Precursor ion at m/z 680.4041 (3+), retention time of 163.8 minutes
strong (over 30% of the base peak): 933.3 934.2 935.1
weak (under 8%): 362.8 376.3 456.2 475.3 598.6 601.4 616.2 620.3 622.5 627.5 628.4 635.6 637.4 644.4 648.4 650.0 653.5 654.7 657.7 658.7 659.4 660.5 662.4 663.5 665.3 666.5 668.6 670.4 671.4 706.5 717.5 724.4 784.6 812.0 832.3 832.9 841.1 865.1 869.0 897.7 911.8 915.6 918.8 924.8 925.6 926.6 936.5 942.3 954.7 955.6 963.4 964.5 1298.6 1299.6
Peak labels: {"627.5": "y6", "724.4": "y7 +P", "362.8": "y7(2+)", "658.7": "b9(2+)", "897.7": "b14(2+)", "933.3": "b15(2+) +A", "628.4": "y6 M+1"}
Peptide call: (tmt)-ILIRP(ox)LYSNPPLNGAR
Assignment confidence: uncertain, 45%
Precursor neutral mass: 2038.190 Da

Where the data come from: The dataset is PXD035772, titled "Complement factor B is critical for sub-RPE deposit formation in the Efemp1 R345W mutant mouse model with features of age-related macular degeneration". Biological source: Mus musculus. The proteins were cleaved with trypsin. Measured on Orbitrap Fusion Lumos (CID). Fragment masses are of low resolution, good to about 0.5 m/z.